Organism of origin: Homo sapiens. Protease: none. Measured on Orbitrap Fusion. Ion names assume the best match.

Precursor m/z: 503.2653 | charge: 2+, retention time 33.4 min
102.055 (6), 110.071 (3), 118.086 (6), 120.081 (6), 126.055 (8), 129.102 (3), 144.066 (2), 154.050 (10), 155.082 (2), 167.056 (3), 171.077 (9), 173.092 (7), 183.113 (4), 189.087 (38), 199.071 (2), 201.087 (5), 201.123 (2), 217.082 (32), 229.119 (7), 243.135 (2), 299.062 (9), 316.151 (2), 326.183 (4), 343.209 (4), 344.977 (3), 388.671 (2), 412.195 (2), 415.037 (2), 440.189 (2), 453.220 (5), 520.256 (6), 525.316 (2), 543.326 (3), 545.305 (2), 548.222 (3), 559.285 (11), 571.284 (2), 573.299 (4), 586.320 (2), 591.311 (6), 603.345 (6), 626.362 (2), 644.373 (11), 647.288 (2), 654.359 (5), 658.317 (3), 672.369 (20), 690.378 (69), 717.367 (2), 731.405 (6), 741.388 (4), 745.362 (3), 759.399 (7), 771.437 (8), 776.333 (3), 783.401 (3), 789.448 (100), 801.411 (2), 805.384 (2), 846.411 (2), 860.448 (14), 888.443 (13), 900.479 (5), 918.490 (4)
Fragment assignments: y7 at 789.45; y6 at 690.38; a2 at 189.09; b2 at 217.08; b6 at 672.37; a8 at 860.45; b8 at 888.44; b5 at 559.29; a6 at 644.37; y7-H2O at 771.44; b7 at 759.40; y2-H2O at 229.12; y5 at 603.35; y1 at 118.09; E immonium at 102.06; a7 at 731.41; b6-H2O at 654.36; y8-H2O at 900.48; internal IS-H2O at 183.11; y8 at 918.49; b7-H2O at 741.39; internal VSR at 343.21; b3 at 316.15; internal IS at 201.12; b2-H2O at 199.07; y5-NH3 at 586.32
Best hit: SEVSRISEV, probability 99%
Modifications: none | Precursor error: +2.2 ppm | Share of listed intensity explained: 73% | Backbone bonds with an ion: 8 of 8 | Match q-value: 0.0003 | Source protein: Cytoskeleton-associated protein 4 (CKAP4, Q07065) | Species: Homo sapiens | Measured neutral mass: 1004.516 Da | Residues whose order the peaks leave open: none